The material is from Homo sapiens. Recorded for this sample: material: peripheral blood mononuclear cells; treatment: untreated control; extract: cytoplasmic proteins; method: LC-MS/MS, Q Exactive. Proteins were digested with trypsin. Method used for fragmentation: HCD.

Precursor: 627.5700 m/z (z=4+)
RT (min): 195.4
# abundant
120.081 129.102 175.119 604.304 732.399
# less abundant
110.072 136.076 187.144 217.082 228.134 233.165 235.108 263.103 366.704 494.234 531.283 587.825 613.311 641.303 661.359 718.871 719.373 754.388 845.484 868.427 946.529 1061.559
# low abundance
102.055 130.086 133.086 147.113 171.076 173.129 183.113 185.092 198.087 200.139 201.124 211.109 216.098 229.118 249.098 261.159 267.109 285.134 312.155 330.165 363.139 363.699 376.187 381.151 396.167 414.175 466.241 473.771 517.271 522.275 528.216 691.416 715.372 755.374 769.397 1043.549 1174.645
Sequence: LNEHFLNTTDFLDTIKSNLDR via the M+1 peak 0.90
PTMs: none; Theoretical neutral mass: 2505.2500 Da; Matched intensity: 84%; Bonds covered: 16 of 20; Stretches of unproven order: L1-N2, E3-H4, N18-D20
Peak annotations:
imm F: 120.081
y6: 732.399
y5: 604.304
y1: 175.119
y9: 1061.559
imm H: 110.072
internal DF-CO: 235.108
b5: 641.303
y9²⁺: 531.283
y8: 946.529
y7: 845.484
internal DF: 263.103
internal FL-CO: 233.165
y12²⁺+i: 719.373
y10²⁺: 587.825
y12²⁺: 718.871
b6: 754.388
internal TD: 217.082
y11²⁺: 661.359
b2: 228.134
a5: 613.311
b7: 868.427
b4: 494.234
y6²⁺: 366.704
internal EH: 267.109
internal NEH: 381.151
internal DFL: 376.187
y4: 517.271
internal LD-CO: 201.124
internal EH-H2O: 249.098
internal LDT: 330.165
y8²⁺: 473.771
internal LDT-H2O: 312.155
internal HF: 285.134
internal NEHF: 528.216
y10: 1174.645
internal LD: 229.118
internal EHF: 414.175
internal NEH-H2O: 363.139
a4: 466.241
y13²⁺: 769.397
internal NT: 216.098
b2-NH3: 211.109
imm E: 102.055
internal NT-H2O: 198.087
y6-NH3: 715.372
y9-H2O: 1043.549
internal EHF-H2O: 396.167
y9-H2O²⁺: 522.275
a2: 200.139
internal FL: 261.159